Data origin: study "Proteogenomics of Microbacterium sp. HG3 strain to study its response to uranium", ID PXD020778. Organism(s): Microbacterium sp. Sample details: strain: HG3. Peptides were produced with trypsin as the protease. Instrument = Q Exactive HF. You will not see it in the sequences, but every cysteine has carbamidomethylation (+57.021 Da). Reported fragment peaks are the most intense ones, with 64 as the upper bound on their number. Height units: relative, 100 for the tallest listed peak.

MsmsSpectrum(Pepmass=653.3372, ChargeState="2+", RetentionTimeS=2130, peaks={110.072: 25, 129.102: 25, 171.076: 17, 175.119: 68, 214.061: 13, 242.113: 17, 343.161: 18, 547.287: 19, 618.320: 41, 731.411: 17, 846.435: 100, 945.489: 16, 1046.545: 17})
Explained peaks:
mz,ion
175.119,y1 +R
547.287,y5
618.320,y6 +A
731.411,y7 +I
846.435,y8 +D
945.489,y9 +V
1046.545,y10 +T
171.076,b2-H2O
242.113,b3-H2O
343.161,b4-H2O
Putative peptide: STATVDIAGDTVR
Conf.: 99%
Modified residues: none | Explained intensity: 84% | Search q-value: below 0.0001 | Order not fixed by the main ion series: S1-A3, G9-V12